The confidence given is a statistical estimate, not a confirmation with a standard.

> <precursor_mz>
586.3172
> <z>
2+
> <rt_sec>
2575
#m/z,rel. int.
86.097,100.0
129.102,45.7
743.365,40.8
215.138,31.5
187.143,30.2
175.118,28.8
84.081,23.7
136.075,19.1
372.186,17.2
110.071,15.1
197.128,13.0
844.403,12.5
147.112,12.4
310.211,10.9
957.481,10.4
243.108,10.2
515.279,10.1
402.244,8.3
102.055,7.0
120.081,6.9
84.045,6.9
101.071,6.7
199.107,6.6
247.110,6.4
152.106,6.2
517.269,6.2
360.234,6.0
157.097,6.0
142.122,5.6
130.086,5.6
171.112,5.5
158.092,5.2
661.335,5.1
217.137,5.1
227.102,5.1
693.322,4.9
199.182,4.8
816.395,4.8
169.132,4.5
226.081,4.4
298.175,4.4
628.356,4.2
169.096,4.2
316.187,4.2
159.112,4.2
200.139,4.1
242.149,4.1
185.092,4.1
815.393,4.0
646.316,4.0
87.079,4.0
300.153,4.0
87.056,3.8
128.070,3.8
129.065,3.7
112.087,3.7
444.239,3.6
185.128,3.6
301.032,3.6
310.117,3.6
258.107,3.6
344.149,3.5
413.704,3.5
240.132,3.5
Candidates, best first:
  LTLTPEDVQR	almost certain, 99%
Mods: none | Chemical formula: C50H86N14O18 | Precursor mass error: -3.9 ppm | Backbone bonds with an ion: 6 of 9 | From protein: Putative 2,5-diketo-D-gluconic acid reductase (NITMOv2_2022, A0A0K2GC65) | Taxon: Nitrospira moscoviensis | Neutral mass: 1170.620 Da
Ion assignments: imm E-H2O at 84.045, imm L/I at 86.097, imm Q at 101.071, imm E at 102.055, imm R-NH3 at 112.087, y1-NH3 at 158.092, int(TP-CO) at 171.112, y1 at 175.118, a2 at 187.143, b2-H2O at 197.128, int(TP) at 199.107, b2 at 215.138, int(PE) at 227.102, int(TLT-H2O) at 298.175, b3-H2O at 310.211, int(TLT) at 316.187, y6 2+ at 372.186, y3 at 402.244, y7-H2O 2+ at 413.704, y4 at 517.269, y5 at 646.316, y6 at 743.365

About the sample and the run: The sample was obtained from Nitrospira moscoviensis. Recorded for this sample: run type: fraction series; strain: M-1; genome: NZ_CP011801.1; material: cells; medium: NOB mineral salts medium with nitrite; setting: membrane bioreactor, steady state; extract: soluble protein fraction, high pH reversed-phase fractionated; fraction: high pH fraction 3. Protease: trypsin. For these measurements the instrument was Q Exactive.